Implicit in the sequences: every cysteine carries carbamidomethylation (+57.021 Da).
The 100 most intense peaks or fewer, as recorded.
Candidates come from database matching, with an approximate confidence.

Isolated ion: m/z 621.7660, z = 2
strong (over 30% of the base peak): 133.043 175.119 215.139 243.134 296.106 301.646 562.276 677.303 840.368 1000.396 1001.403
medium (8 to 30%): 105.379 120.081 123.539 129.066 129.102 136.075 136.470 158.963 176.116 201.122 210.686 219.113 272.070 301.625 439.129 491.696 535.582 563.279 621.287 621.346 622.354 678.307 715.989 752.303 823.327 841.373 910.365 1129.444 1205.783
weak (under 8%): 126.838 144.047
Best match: LECYDCNIR (very high)
Modified residues: only the fixed ones | Calculated mass: 1241.5169 Da | Backbone bonds with an ion: 6 of 8 | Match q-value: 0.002 | Measured neutral mass: 1241.517 Da | Termini: one end was not made by the enzyme | Order not shown by the fragments: C6-I8
Fragment matches:
imm C(cam): 133.043
imm Y: 136.075
y1: 175.119
a2: 215.139
b2: 243.134
internal CYD: 439.129
y7-H2O++: 491.696
y4: 562.276
y4 isotope: 563.279
y5: 677.303
y5 isotope: 678.307
y6: 840.368
y6 isotope: 841.373
y7: 1000.396
y7 isotope: 1001.403
y8: 1129.444

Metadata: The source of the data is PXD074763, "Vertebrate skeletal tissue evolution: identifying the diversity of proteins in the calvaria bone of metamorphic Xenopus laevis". Species: Xenopus laevis. Sample conditions: material: calvaria bone (frontoparietal); time: stage NF60 (metamorphic tadpole). The enzyme used for digestion was trypsin. The mass spectrometer used was Q Exactive HF-X, with HCD as the fragmentation method.